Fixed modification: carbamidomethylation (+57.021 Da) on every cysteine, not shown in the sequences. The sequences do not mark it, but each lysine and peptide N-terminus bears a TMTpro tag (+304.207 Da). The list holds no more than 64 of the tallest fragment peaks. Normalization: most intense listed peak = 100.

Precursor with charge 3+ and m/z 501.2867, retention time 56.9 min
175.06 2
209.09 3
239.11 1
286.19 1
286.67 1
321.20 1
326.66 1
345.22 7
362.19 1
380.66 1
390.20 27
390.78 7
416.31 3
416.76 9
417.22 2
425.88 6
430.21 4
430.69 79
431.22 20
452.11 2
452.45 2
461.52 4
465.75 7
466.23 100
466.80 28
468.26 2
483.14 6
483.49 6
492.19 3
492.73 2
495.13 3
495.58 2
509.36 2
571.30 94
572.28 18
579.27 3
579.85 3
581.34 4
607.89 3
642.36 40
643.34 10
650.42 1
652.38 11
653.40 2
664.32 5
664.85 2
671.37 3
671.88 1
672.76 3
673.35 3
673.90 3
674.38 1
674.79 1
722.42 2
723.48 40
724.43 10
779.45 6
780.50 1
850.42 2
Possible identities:
- YLAAHAPEGLR | 0.99
Molecular formula: C62[13C]7H109N17[15N]2O18 | Error: +0.6 ppm | Explained intensity: 77% | Bond coverage: 8 of 10 | From protein: Putative membrane protein (KY5_7092c, A0A291QJW4) | Position in protein: 31-41
Assignments: 345.22 y3 | 390.20 y7^2+ | 416.76 y8-18^2+ | 425.88 y8^2+ | 430.69 b5^2+ | 466.23 b6^2+ | 571.30 y5 | 572.28 y5 isotope | 579.27 b8^2+ | 581.34 b2 | 607.89 b9^2+ | 642.36 y6 | 643.34 y6 isotope | 652.38 b3 | 653.40 b3 isotope | 664.32 b10^2+ | 723.48 b4 | 724.43 b4 isotope | 779.45 y7 | 780.50 y7 isotope | 850.42 y8

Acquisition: Sampled organism(s): Streptomyces formicae. Sample conditions: material: whole-cell biomass; medium: SFM agar; time: 5 days growth. Digestion of the proteins employed trypsin. Mass spectrometer Orbitrap Eclipse, fragmentation CID. Fragment m/z values are accurate only to about 0.5.